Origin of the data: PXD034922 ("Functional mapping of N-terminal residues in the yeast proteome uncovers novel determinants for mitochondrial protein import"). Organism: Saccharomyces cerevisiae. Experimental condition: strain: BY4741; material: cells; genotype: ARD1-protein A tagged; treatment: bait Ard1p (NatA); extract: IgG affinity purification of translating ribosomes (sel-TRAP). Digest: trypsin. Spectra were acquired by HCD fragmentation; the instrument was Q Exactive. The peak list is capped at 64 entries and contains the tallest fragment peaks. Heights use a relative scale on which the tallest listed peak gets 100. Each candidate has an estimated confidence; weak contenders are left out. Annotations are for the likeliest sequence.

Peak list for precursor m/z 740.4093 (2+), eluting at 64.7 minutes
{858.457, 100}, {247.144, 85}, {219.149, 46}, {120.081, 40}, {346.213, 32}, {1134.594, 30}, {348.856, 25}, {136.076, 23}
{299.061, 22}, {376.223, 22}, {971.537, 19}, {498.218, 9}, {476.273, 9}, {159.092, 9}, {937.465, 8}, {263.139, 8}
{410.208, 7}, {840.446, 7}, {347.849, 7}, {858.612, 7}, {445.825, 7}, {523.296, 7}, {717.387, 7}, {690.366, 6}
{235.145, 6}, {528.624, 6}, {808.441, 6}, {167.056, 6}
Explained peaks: 476.273 -> y4, 690.366 -> y6 +VD, 858.457 -> y8 +PA, 971.537 -> y9 +L, 1134.594 -> y10 +Y, 247.144 -> b2 +VF, 346.213 -> b3 +V, 840.446 -> y8-18, 219.149 -> a2, 235.145 -> internal VY-28, 263.139 -> internal VY, 376.223 -> internal VYL, 410.208 -> internal FVY, 498.218 -> internal PAVDD, 120.081 -> immonium F, 136.076 -> immonium Y
Call: VFVYLPAVDDLTK, probability 0.99
Chemical formula: C71H110N14O20 | Theoretical neutral mass: 1478.8021 Da | Mass error: +1.3 ppm | Bond coverage: 6 of 12 | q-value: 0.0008 | Source protein: N-alpha-acetyltransferase NAT5 (NAT5, Q08689) | Location: 127-139